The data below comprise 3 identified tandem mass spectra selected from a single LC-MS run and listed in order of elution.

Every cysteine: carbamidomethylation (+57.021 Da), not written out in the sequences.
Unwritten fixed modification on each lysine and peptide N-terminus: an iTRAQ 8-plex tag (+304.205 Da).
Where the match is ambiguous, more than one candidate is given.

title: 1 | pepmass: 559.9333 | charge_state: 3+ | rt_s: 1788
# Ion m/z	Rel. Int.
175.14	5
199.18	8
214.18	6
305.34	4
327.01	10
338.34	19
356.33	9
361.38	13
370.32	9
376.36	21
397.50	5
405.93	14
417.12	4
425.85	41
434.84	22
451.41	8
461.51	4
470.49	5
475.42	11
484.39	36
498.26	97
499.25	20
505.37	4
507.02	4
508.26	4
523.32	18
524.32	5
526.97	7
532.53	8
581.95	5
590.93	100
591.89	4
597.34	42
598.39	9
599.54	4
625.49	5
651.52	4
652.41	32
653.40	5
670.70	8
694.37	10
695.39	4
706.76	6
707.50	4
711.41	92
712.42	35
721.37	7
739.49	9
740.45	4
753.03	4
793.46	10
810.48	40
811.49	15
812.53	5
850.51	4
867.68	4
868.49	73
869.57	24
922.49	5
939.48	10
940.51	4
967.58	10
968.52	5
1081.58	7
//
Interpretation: AM(+15.99)ESEVNVCYR
Match confidence: 99%
Modifications: oxidation on M2
Elemental formula: C62[13C]7H112N19[15N]O24S2
Source protein: THO complex subunit 5 homolog (Thoc5, Q68FX7)
Observed mass: 1676.778 Da
Explained peaks: {"y1": 175.14, "y2": 338.34, "y5 2+": 356.33, "b4 2+": 370.32, "b1": 376.36, "y6 2+": 405.93, "b5-H2O 2+": 425.85, "b5 2+": 434.84, "y7 2+": 470.49, "b6-H2O 2+": 475.42, "b6 2+": 484.39, "y3": 498.26, "y3 isotope": 499.25, "b2": 523.32, "b2 isotope": 524.32, "b7-H2O 2+": 532.53, "b8-H2O 2+": 581.95, "b8 2+": 590.93, "y4": 597.34, "y4 isotope": 598.39, "b3": 652.41, "b3 isotope": 653.40, "y5-NH3": 694.37, "y5-NH3 isotope": 695.39, "y5": 711.41, "y5 isotope": 712.42, "b4-H2O": 721.37, "b4": 739.49, "b4 isotope": 740.45, "y6-NH3": 793.46, "y6": 810.48, "y6 isotope": 811.49, "b5-H2O": 850.51, "b5": 868.49, "b5 isotope": 869.57, "y7-NH3": 922.49, "y7": 939.48, "y7 isotope": 940.51, "b6": 967.58, "b6 isotope": 968.52, "b7": 1081.58}

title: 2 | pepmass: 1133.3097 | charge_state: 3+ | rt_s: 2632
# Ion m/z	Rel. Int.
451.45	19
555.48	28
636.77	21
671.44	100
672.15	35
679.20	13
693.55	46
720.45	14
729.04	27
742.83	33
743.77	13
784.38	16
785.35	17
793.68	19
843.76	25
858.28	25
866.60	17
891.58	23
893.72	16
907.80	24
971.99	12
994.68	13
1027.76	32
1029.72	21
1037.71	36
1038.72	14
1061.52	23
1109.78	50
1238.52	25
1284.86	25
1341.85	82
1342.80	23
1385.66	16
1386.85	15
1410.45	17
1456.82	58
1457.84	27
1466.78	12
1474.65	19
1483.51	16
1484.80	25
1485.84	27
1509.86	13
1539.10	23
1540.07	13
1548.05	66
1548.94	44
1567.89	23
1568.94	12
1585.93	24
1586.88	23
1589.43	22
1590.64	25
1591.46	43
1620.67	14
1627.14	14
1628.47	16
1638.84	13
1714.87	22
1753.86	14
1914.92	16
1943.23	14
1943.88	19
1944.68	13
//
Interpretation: EKGADYLVTEVENGGSLGSKK
Match confidence: 99%
Modifications: only the fixed ones
Elemental formula: C121[13C]28H249N37[15N]4O47
Observed mass: 3396.907 Da
Explained peaks: {"y1": 451.45, "b5 2+": 555.48, "y8 2+": 671.44, "y14 3+": 672.15, "b7 2+": 693.55, "b8 2+": 742.83, "b9 2+": 793.68, "b10 2+": 858.28, "b2": 866.60, "b11 2+": 907.80, "b12 2+": 971.99, "b4": 994.68, "y4": 1027.76, "b5": 1109.78, "y18 2+": 1238.52, "y7": 1284.86, "y8": 1341.85, "y8 isotope": 1342.80, "b8-H2O": 1466.78, "b20 2+ or y20-NH3 2+": 1474.65, "b8": 1484.80, "b8 isotope": 1485.84, "b9-H2O or y10-NH3": 1567.89, "b9": 1585.93, "b9 isotope": 1586.88, "b10": 1714.87, "b12": 1943.23}

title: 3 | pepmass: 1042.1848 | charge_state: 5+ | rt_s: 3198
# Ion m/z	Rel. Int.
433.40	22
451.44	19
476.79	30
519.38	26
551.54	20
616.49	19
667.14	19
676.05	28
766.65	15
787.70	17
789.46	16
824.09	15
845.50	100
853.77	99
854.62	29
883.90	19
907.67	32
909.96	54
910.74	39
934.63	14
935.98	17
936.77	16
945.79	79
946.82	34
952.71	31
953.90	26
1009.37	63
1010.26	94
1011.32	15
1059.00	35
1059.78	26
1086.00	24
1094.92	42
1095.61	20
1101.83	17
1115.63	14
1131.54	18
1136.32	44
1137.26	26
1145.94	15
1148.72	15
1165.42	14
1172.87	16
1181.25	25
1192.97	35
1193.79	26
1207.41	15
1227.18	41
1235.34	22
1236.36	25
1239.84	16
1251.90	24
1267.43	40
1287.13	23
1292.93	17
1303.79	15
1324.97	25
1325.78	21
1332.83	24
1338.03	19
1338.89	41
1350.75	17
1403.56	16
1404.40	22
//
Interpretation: QSKPVTTPEEIAQVATISANGDKDIGNIISDAM(+15.99)KK
Match confidence: 99%
Modifications: oxidation on M33
Elemental formula: C191[13C]35H385N58[15N]5O72S
Observed mass: 5205.888 Da
Explained peaks: {"b1 or y1-H2O": 433.40, "y1": 451.44, "b3 2+": 476.79, "y4 2+": 551.54, "b7 2+": 676.05, "b10 2+": 853.77, "y11 2+": 907.67, "b11 2+": 909.96, "b3-H2O": 934.63, "b12 2+": 945.79, "b3": 952.71, "b14 2+": 1059.00, "b15 2+": 1094.92, "y4": 1101.83, "b5": 1148.72, "y13 2+": 1181.25, "b18-H2O 2+": 1236.36, "y15 2+": 1267.43, "y6": 1303.79, "b7-H2O": 1332.83, "b20 2+": 1338.03, "b7": 1350.75, "y18 2+": 1403.56}

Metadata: The sample material stems from Rattus rattus. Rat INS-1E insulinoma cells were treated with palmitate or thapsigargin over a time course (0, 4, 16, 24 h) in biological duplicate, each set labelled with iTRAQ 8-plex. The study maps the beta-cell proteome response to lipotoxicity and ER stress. Experimental condition: material: INS-1E insulinoma cells; strain: INS-1E. enzyme=trypsin. Peptides were fragmented with CID and the spectra were recorded on LTQ Orbitrap Velos. Expect fragment mass errors of up to 0.5 m/z.